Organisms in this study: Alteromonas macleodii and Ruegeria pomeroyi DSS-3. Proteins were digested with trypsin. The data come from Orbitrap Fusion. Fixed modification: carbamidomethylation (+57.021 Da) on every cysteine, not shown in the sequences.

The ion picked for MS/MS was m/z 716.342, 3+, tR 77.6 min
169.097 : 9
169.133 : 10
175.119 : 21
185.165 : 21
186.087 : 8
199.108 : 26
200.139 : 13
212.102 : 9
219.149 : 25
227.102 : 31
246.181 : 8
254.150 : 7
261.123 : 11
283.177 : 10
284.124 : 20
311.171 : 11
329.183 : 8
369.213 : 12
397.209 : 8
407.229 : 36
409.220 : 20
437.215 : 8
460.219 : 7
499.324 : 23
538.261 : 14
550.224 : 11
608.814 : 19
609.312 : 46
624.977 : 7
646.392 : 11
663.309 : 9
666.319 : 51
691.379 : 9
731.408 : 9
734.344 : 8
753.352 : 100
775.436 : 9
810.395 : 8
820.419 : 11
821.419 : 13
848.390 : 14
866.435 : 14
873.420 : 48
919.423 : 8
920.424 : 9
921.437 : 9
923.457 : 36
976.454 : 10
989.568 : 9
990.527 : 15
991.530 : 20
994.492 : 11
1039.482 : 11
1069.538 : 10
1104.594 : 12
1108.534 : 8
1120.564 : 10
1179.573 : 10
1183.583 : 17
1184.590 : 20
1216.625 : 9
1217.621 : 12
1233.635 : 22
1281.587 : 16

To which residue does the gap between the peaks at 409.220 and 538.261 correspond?
The observed gap, 129.041, agrees with the residue mass of glutamate (E), 129.043.

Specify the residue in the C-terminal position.
Arginine, symbol R.

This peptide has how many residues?
21 residues long.

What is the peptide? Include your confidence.
AAYPEGHELANAGLSGAEAYR
How sure: 99%

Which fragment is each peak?
y1 at 175.12 | y3 at 409.22 | y4 at 538.26 | y6 at 666.32 | y7 at 753.35 | y8 at 866.44 | y9 at 923.46 | y10 at 994.49 | y11 at 1108.53 | y12 at 1179.57 | y18^2 at 921.44 | b10 at 1039.48 | b13 at 1281.59 | y4-17^2 at 261.12 | internal PEG at 284.12 | internal AGLS at 329.18 | internal GHEL at 437.22 | internal PEGHE at 550.22 | internal PEGHEL at 663.31
Further peaks fit a co-eluting peptide: LVPEGIEGQVPYK, 2+, precursor 714.89. Ions: y3 at 407.23 | y6 at 691.38 | y7 at 820.42 | y9 at 990.53 | y11 at 1216.63